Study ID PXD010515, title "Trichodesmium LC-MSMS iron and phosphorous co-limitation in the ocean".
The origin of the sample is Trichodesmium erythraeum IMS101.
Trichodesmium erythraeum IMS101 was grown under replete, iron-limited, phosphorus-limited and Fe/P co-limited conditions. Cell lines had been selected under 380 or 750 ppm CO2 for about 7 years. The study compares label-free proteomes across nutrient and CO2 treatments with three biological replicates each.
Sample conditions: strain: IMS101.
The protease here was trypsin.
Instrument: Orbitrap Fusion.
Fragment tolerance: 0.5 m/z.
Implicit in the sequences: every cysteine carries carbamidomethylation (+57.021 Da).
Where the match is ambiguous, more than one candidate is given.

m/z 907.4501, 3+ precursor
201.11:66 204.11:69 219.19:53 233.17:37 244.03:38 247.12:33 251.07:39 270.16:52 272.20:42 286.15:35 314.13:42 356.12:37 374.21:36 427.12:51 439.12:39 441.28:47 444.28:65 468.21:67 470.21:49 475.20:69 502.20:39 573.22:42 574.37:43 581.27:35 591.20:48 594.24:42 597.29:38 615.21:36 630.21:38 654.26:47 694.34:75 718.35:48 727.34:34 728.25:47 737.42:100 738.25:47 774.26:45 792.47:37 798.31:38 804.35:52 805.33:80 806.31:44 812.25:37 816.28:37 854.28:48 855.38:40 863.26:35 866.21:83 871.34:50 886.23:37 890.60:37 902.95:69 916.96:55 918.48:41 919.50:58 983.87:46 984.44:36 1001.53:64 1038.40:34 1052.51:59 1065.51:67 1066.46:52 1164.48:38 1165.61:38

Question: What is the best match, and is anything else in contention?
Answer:
- AEISDVANAIIDGTDAVM(ox)LSNETAVGK [firm]

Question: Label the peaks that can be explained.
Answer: 204.11 y2 | 374.21 y4 | 475.20 y5 | 718.35 y7 | 805.33 y8 | 918.48 y9 | 1065.51 y10 | 1164.48 y11 | 812.25 y16++ | 201.11 b2 | 314.13 b3 | 615.21 b6 | 871.34 b9 | 984.44 b10 | 286.15 a3 | 806.31 y8 iso1 | 1066.46 y10 iso1